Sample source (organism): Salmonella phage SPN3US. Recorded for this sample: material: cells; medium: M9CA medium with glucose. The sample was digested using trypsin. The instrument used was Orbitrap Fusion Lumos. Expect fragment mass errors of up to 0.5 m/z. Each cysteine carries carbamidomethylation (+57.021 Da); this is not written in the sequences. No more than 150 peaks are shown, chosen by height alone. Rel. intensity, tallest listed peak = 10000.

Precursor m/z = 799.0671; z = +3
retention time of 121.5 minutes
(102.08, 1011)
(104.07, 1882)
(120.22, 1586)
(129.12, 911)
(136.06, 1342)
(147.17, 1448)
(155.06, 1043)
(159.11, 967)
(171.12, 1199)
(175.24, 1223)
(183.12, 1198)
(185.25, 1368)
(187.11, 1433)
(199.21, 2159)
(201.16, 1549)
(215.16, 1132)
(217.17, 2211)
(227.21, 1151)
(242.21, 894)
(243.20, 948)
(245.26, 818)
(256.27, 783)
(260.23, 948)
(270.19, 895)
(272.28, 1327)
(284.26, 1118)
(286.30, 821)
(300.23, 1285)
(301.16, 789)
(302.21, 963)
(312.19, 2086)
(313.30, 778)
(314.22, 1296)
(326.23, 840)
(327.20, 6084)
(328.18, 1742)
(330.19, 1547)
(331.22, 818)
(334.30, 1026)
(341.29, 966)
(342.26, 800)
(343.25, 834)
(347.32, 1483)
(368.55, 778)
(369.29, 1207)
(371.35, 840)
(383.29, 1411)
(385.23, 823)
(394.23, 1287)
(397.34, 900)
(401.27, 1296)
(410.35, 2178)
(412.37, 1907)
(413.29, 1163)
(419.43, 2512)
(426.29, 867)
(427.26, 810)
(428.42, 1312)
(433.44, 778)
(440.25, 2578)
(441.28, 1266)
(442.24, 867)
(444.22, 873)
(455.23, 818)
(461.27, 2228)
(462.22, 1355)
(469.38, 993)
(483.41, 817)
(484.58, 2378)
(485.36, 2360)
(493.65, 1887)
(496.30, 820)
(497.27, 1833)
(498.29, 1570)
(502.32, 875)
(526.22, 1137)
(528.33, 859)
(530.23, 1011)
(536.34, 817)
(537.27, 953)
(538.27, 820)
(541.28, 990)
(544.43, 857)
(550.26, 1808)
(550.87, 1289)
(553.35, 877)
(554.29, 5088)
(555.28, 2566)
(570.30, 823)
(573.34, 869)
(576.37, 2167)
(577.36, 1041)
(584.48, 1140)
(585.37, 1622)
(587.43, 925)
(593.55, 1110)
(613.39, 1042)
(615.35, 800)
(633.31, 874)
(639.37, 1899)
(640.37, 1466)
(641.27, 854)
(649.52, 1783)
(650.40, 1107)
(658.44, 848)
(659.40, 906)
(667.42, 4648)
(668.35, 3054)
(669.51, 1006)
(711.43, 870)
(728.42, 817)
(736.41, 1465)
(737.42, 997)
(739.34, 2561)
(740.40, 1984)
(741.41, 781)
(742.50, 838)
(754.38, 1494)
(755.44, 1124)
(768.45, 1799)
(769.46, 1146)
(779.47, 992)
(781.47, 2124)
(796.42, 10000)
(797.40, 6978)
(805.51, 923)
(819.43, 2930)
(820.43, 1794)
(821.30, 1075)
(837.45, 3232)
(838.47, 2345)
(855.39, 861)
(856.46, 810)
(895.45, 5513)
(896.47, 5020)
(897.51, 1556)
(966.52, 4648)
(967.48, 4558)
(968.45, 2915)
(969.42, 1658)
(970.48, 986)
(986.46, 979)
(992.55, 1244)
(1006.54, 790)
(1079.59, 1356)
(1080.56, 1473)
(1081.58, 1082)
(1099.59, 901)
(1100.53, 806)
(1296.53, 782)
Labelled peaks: 104.07: Imm-M, 129.12: a2 or y1-H2O, 136.06: Imm-Y, 147.17: y1, 242.21: y2-H2O, 243.20: y2-NH3 or a3, 260.23: y2, 330.19: y3-NH3, 347.32: y3, 444.22: y4-NH3, 461.27: y4, 537.27: b7-H2O, 550.87: b12++, 576.37: y5, 577.36: y5 isotope, 739.34: y6, 796.42: y7, 895.45: y8, 966.52: y9, 1079.59: y10
Peptide call: (fo)-AGNGLGGLSTMLSEIAVGYDNSLK
Conf.: medium
Precursor neutral mass: 2394.179 Da